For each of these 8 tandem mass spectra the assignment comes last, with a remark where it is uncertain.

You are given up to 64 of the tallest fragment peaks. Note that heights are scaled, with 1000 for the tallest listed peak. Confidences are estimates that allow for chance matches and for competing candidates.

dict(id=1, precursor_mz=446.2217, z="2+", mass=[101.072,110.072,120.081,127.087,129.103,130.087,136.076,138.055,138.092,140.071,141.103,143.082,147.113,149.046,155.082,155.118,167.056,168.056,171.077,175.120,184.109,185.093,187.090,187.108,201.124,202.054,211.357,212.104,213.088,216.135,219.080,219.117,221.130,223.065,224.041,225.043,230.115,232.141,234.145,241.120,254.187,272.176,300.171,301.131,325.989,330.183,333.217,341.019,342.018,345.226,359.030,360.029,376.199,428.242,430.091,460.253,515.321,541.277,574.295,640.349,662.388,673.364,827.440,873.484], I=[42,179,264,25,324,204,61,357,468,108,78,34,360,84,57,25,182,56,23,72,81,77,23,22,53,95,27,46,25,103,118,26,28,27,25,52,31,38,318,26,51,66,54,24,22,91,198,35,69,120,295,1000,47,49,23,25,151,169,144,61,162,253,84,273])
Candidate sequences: {"AM[+15.9949]VNDIGR": 0.90}
Interpreted peaks:
175.12  y1
232.14  y2
345.23  y3
460.25  y4
574.30  y5
673.36  y6
219.08  b2
155.08  b2-CH4SO

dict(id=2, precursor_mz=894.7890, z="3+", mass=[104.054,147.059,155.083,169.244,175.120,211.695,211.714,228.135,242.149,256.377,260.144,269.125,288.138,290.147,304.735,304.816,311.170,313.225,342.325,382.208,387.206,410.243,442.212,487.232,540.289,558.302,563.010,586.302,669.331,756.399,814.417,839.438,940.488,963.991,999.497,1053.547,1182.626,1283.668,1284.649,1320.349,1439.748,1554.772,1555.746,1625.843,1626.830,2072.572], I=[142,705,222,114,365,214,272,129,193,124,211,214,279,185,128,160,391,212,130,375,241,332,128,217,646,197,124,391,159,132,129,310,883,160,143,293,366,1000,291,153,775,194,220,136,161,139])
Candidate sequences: {"AGAC[+71.0371]LVVAGLMADGVTEITGLEHIDR": 0.90}
Interpreted peaks:
175.12  y1
290.15  y2
540.29  y4
669.33  y5
839.44  y7
940.49  y8
1182.63  y10
1283.67  y11
1439.75  y13
1554.77  y14
1625.84  y15
963.99  y18 2+
999.50  y19 2+
487.23  b5
586.30  b6
756.40  b8
228.14  int. VAG
242.15  int. AGL
260.14  int. C[+71.0371]L-CO
288.14  int. C[+71.0371]L
387.21  int. C[+71.0371]LV
104.05  immonium M

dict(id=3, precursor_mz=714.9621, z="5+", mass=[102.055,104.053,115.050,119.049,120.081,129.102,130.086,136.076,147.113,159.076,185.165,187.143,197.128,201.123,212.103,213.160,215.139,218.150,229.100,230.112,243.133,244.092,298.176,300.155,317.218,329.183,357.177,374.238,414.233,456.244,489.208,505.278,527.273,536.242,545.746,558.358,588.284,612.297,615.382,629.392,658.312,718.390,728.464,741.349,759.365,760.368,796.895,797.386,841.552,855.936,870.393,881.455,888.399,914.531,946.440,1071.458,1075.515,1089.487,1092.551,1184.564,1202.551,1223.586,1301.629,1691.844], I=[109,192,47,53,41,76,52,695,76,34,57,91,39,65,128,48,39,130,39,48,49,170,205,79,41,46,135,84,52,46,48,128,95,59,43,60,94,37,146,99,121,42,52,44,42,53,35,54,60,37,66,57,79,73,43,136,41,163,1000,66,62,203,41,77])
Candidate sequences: {"AARPMMTEGGSIVTLTYLGGELVMPNYNVMGVAK": 0.90}
Interpreted peaks:
147.11  y1
218.15  y2
317.22  y3
374.24  y4
505.28  y5
718.39  y7
881.46  y8
1092.55  y10
1223.59  y11
612.30  y11 2+
527.27  b5
658.31  b6
759.37  b7
888.40  b8
1089.49  b11
1202.55  b12
1301.63  b13
129.10  y1-H2O
130.09  y1-NH3
201.12  y2-NH3
1075.52  y10-NH3
741.35  b7-H2O
870.39  b8-H2O
1071.46  b11-H2O
536.24  b11-H2O 2+
1184.56  b12-H2O
115.05  int. GG
185.17  int. IV-CO
187.14  int. TL-CO
197.13  int. TL-H2O
212.10  int. PN
213.16  int. IV
215.14  int. TL
229.10  int. PM
243.13  int. EL
244.09  int. EGG
300.16  int. GEL
357.18  int. LGGE
489.21  int. PNYN
102.06  immonium E
104.05  immonium M
136.08  immonium Y

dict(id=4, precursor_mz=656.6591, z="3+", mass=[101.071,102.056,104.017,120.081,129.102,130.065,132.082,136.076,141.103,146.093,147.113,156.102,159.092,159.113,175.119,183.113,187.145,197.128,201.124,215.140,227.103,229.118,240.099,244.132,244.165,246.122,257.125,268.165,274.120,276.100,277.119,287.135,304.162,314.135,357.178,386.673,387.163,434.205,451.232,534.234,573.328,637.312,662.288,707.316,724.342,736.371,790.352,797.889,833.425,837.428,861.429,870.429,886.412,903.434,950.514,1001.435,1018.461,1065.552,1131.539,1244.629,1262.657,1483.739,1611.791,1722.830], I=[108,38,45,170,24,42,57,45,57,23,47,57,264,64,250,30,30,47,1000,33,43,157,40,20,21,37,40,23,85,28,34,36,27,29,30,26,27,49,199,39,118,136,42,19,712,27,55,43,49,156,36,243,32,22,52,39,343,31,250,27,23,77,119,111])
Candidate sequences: {"DIQQFRDDLISWFER": 0.99}
Interpreted peaks:
175.12  y1
304.16  y2
451.23  y3
637.31  y4
724.34  y5
837.43  y6
950.51  y7
1483.74  y11
1611.79  y12
870.43  y13 2+
229.12  b2
357.18  b3
903.43  b7
1018.46  b8
1131.54  b9
1244.63  b10
287.14  y2-NH3
434.21  y3-NH3
707.32  y5-NH3
797.89  y12-NH3 2+
1722.83  y13-NH3
861.43  y13-H2O 2+
886.41  b7-NH3
1001.44  b8-NH3
201.12  a2
246.12  int. SW-CO
257.13  int. QQ
274.12  int. SW
277.12  int. FE
387.16  int. RDD
534.23  int. FRDD
101.07  immonium Q
102.06  immonium E
120.08  immonium F
159.09  immonium W

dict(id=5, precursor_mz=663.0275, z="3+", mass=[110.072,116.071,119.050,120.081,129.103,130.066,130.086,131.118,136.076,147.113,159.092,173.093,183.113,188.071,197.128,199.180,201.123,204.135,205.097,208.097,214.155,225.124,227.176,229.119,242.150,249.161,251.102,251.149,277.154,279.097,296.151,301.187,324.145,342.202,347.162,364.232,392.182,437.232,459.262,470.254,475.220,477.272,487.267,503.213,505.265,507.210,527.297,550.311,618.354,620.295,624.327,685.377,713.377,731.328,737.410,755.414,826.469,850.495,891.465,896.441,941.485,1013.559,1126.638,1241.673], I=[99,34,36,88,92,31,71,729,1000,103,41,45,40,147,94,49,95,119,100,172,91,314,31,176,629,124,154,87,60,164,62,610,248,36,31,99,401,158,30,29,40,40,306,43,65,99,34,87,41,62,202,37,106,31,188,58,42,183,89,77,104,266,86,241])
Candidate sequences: {"LQLDYLDLYLIHWPGK": 0.99}
Interpreted peaks:
147.11  y1
204.14  y2
301.19  y3
487.27  y4
624.33  y5
737.41  y6
850.50  y7
1013.56  y8
1126.64  y9
1241.67  y10
242.15  b2
129.10  y1-H2O
130.09  y1-NH3
225.12  b2-NH3
214.16  a2
199.18  int. LI-CO
201.12  int. LD-CO
227.18  int. LI
229.12  int. LD
249.16  int. YL-CO
251.10  int. DY-CO
251.15  int. IH
277.15  int. YL
279.10  int. DY
296.15  int. HW-CO
324.15  int. HW
342.20  int. LDL
364.23  int. LIH
392.18  int. LDY
437.23  int. IHW
505.27  int. LDYL
507.21  int. DYLD
527.30  int. YLIH
550.31  int. LIHW
110.07  immonium H
136.08  immonium Y
159.09  immonium W

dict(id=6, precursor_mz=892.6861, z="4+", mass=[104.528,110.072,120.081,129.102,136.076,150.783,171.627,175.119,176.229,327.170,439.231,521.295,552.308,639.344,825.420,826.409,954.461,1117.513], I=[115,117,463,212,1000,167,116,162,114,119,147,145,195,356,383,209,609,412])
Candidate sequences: {"DKTIVQLFEEQAANTPDHTALQYEGESLTYR": 0.60, "none of these": 0.40}
Interpreted peaks:
175.12  y1
439.23  y3
552.31  y4
639.34  y5
825.42  y7
954.46  y8
1117.51  y9
327.17  b3-H2O
110.07  immonium H
120.08  immonium F
136.08  immonium Y

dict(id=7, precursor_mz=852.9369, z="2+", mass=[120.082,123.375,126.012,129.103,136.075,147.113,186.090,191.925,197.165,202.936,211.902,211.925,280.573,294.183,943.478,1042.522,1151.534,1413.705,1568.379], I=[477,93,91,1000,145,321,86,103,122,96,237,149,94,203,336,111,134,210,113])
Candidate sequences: {"KYIEEVGSMNIFFK": 0.90}
Interpreted peaks:
147.11  y1
294.18  y2
943.48  y8
1042.52  y9
1413.71  y12
1151.53  b10
129.10  y1-H2O
120.08  immonium F
136.08  immonium Y

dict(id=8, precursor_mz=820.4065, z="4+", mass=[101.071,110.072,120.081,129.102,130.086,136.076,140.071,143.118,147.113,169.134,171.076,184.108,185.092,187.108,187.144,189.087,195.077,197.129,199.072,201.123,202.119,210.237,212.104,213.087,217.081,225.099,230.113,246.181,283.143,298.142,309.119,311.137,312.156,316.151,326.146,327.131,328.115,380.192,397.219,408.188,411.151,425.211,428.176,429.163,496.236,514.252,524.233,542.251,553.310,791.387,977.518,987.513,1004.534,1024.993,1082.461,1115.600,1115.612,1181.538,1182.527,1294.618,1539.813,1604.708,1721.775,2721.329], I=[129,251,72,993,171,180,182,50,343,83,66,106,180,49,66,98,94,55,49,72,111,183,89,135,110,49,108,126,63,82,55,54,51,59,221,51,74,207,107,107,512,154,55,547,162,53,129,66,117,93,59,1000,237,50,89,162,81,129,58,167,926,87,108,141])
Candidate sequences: {"[-17.0265]-QTDTIYFTSHMDTVVPGNGVKPVVENGYVK": 0.90}
Interpreted peaks:
147.11  y1
246.18  y2
1004.53  y9
213.09  b2
328.12  b3
429.16  b4
542.25  b5
791.39  b22 3+
129.10  y1-H2O
130.09  y1-NH3
987.51  y9-NH3
1115.61  y10-NH3
1539.81  y15-NH3
977.52  y19-NH3 2+
195.08  b2-H2O
411.15  b4-H2O
524.23  b5-H2O
185.09  a2
514.25  a5
169.13  int. VP-CO
171.08  int. TS-H2O
189.09  int. TS
197.13  int. VP
199.07  int. TD-H2O
201.12  int. TV
217.08  int. TD
225.10  int. SH
283.14  int. YF-CO
298.14  int. DTV-H2O
311.14  int. YF
316.15  int. DTV
326.15  int. TSH
425.21  int. PGNGV
553.31  int. PGNGVK
101.07  immonium Q
110.07  immonium H
120.08  immonium F
136.08  immonium Y

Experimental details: The sample analysed here came from Bacillus subtilis subsp. subtilis str. 168. Proteins were proteolysed with trypsin. Mass spectrometer used: Q Exactive.